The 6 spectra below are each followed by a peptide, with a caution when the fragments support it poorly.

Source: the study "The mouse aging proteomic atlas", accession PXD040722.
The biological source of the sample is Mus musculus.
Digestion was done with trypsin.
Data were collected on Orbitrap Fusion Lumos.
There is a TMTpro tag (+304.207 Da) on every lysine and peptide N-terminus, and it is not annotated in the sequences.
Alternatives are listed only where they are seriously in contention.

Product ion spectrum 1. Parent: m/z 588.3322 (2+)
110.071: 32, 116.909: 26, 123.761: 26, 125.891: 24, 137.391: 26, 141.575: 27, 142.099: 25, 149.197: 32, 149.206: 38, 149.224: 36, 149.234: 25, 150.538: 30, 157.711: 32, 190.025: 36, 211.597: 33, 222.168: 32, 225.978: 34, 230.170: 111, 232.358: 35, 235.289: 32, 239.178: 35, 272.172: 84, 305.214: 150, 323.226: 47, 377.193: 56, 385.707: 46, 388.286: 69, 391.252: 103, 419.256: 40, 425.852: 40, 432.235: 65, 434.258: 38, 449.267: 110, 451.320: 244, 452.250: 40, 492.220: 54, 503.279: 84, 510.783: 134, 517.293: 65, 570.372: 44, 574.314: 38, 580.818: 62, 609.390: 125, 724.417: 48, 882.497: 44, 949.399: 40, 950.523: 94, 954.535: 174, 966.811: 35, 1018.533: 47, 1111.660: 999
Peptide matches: unassigned

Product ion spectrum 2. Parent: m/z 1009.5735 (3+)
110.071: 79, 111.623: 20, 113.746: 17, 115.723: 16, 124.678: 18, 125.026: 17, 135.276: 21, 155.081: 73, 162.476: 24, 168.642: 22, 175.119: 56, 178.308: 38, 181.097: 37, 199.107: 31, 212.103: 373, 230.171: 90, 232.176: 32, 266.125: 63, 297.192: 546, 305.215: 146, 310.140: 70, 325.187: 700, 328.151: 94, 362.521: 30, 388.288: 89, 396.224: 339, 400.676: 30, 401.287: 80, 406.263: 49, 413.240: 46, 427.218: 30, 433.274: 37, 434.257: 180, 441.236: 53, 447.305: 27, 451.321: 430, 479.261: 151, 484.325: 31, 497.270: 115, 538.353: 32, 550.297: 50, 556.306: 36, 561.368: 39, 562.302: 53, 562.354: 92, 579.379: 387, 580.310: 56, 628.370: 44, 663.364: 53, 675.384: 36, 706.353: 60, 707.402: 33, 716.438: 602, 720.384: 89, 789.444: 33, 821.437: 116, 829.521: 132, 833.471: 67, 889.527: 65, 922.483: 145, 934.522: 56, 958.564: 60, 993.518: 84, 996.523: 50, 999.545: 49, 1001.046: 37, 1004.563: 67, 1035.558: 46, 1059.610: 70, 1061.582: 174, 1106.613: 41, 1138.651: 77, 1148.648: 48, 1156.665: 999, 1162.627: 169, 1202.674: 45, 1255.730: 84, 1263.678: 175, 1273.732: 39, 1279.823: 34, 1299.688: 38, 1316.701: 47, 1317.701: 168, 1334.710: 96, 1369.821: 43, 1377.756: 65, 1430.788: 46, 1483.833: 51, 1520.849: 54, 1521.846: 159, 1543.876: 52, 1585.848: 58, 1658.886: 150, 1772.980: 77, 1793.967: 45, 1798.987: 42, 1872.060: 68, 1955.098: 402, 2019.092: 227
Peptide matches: unknown

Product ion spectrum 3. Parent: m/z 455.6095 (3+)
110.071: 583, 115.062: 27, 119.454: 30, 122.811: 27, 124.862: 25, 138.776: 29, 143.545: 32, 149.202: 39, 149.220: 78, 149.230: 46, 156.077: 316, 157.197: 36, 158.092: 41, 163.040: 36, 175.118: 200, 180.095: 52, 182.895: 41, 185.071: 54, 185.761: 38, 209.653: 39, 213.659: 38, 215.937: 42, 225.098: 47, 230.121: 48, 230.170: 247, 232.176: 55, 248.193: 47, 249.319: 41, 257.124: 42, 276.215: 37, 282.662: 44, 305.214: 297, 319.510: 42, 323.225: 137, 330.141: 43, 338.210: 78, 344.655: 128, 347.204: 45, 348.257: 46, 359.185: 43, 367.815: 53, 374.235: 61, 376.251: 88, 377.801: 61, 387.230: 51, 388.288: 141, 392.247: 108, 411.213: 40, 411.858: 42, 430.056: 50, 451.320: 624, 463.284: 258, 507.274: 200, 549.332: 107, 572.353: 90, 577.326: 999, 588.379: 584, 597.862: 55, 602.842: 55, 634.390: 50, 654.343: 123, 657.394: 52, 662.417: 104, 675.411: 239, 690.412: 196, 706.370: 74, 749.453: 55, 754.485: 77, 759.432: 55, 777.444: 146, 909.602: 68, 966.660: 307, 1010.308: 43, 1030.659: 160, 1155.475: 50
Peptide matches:
1. GGSALSHK - 50%
Marked peaks: b4 (577.326), y1 (451.320), y2 (588.379), immonium H (110.071), cleaved tag (305.214), y3 (675.411), b5 (690.412), b6 (777.444), a4 (549.332), a5 (662.417), y3²⁺ (338.210), a6 (749.453), b6-H2O (759.432), y3-H2O (657.394), int SH (225.098)

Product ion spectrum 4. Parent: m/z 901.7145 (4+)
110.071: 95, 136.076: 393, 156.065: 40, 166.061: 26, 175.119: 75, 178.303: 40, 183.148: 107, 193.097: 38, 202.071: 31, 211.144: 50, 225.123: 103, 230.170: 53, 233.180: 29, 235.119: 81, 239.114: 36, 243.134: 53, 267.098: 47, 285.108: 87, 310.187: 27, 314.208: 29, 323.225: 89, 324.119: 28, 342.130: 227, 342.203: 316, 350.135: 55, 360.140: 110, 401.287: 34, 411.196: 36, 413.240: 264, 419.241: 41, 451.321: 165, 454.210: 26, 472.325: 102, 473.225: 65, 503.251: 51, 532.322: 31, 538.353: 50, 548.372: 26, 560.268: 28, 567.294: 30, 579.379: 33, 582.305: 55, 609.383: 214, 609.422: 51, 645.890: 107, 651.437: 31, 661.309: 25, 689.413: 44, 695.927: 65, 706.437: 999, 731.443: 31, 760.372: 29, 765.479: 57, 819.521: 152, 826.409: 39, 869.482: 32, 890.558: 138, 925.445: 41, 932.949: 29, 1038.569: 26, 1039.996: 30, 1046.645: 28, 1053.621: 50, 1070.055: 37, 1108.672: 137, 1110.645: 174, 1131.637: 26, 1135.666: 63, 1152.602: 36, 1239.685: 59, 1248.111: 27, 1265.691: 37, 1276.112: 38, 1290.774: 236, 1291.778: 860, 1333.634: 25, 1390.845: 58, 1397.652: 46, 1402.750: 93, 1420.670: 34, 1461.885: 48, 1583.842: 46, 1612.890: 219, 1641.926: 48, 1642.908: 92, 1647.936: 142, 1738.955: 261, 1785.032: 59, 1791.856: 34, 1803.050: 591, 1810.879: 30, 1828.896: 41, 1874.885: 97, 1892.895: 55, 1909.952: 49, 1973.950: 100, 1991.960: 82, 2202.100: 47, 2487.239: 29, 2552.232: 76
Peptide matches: unidentified

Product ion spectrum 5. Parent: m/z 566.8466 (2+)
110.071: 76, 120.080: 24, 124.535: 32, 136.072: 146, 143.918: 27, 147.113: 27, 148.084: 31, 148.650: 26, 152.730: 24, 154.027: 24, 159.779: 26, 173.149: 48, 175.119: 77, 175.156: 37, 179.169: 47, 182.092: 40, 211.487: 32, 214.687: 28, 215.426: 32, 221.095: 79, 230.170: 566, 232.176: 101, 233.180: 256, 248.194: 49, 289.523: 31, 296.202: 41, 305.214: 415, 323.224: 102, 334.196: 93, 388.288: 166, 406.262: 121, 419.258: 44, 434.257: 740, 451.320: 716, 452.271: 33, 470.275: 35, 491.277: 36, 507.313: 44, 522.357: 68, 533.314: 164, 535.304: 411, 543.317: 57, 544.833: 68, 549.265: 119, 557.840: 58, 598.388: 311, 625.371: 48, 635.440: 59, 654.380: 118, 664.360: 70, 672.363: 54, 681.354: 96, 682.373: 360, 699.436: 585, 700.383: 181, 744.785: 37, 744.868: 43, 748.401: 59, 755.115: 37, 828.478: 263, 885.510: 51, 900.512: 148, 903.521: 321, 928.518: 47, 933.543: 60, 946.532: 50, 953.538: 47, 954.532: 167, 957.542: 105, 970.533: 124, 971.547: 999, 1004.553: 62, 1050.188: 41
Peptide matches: none found

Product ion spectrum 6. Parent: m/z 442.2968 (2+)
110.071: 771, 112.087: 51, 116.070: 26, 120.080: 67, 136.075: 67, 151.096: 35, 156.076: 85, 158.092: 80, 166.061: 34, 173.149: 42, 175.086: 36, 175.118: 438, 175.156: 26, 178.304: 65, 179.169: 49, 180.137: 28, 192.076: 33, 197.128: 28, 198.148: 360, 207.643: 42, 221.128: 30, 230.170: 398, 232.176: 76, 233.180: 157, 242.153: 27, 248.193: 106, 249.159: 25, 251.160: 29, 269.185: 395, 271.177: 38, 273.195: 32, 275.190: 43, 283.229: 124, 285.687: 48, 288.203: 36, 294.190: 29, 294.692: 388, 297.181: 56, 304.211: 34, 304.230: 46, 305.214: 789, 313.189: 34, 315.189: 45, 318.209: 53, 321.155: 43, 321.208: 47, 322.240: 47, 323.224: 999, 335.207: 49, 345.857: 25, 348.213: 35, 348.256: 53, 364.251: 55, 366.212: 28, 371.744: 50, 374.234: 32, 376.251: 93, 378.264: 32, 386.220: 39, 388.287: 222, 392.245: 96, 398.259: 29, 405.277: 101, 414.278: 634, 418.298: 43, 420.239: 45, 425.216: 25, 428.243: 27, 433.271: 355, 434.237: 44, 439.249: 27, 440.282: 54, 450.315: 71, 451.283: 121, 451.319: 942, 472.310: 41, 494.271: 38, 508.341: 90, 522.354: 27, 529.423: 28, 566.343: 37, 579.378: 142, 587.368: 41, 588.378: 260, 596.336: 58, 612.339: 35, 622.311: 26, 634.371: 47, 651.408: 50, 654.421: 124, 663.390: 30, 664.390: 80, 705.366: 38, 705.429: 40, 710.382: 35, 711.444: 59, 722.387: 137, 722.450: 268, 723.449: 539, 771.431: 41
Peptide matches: unknown